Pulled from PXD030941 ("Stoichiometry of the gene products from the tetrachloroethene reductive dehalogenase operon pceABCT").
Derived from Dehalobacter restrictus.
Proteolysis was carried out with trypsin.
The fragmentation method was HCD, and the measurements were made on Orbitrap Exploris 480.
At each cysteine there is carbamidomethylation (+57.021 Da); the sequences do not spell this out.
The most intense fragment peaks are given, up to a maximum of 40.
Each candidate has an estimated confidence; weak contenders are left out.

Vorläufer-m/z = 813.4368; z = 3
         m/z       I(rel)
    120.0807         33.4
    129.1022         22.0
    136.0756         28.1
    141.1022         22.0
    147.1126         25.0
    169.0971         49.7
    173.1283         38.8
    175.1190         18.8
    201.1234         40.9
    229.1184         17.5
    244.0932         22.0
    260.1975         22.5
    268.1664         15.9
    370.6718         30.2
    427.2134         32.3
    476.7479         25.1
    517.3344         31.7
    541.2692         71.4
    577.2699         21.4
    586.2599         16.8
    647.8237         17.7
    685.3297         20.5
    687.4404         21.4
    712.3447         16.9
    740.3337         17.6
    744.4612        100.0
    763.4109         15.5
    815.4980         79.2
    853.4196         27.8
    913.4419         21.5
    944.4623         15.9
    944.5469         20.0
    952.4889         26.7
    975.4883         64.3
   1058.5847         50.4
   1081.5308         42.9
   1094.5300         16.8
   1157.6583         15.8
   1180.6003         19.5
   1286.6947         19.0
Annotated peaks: y1+ +K (147.1126); y2+ +L (260.1975); y5+ +SAV (517.3344); y7+ +GI (687.4404); y8+ +G (744.4612); y9+ +A (815.4980); y10+ +E (944.5469); y11+ +N (1058.5847); y12+ +V (1157.6583); y13+ +E (1286.6947); b2+ +LS (201.1234); y1-H2O+ (129.1022); b19-H2O++ (952.4889); a2+ (173.1283); internal PA-CO (141.1022); internal PA (169.0971); internal VE (229.1184); internal NE (244.0932); internal PAV (268.1664); internal PAVN[Deamidated]GH (577.2699); immonium Y (136.0756)
Leading candidate: LSPAVN[Deamidated]GHYLVEVNEAGGISAVLK (leaning)
Observed mass: 2437.289 Da